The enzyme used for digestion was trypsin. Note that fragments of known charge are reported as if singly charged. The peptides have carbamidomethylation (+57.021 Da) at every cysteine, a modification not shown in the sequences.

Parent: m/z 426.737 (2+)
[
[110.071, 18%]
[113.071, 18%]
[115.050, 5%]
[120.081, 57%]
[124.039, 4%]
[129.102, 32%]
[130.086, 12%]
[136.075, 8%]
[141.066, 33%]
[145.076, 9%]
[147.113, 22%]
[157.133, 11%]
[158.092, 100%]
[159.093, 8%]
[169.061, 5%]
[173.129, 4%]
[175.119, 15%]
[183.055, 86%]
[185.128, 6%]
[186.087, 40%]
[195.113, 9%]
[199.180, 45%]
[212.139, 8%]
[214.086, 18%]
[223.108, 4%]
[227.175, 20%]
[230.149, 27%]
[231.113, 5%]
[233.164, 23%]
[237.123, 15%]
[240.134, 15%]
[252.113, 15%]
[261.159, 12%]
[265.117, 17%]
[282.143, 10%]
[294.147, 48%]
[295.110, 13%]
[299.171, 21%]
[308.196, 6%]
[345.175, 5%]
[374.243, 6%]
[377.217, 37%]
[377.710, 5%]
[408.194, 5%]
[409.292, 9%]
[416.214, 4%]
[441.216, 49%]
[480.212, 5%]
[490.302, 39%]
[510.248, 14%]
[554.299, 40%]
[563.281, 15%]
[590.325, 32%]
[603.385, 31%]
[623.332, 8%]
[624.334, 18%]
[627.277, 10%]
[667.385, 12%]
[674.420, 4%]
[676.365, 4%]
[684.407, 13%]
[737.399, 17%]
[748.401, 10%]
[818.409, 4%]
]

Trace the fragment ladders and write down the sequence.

Precursor: m/z 426.737; charge: 2+; neutral mass: 851.459 Da.

y ladder, read from the C-terminal end, beginning with water plus a proton (19.018):
y1 147.113: +128.095 = K
y2 294.147: +147.034 = M(+15.99)
y3 441.216: +147.069 = F
y4 554.299: +113.083 = L/I
y5 667.385: +113.086 = L/I
Step from the last y ion to MH+: 185.08 = a gap (could be A + N, or G + Q, in either order)

b ladder, starting at 1.007 for a proton, read from the N-terminus:
b2 186.087: +185.080 = a gap (could be A + N, or G + Q, in either order)
b3 299.171: +113.084 = L/I

Partial sequence: (185.080 Da)LLFM(ox)K. Any L could be I.

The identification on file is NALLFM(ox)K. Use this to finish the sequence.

185.080 = NA (calculated 185.080)
Its calculated mass is 851.458 Da, and the precursor gives 851.459.

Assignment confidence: high
Labelled peaks: 158.092 [a2], 120.081 [immonium F], 441.216 [y3], 294.147 [y2], 186.087 [b2], 554.299 [y4], 490.302 [y4-CH4SO], 377.217 [y3-CH4SO], 129.102 [y1-H2O], 603.385 [y5-CH4SO], 230.149 [y2-CH4SO], 147.113 [y1], 299.171 [b3], 667.385 [y5], 130.086 [y1-NH3], 282.143 [b3-NH3], 374.243 [int. LLF], 408.194 [int. LFM(ox)], 169.061 [b2-NH3], 674.420 [y6-CH4SO]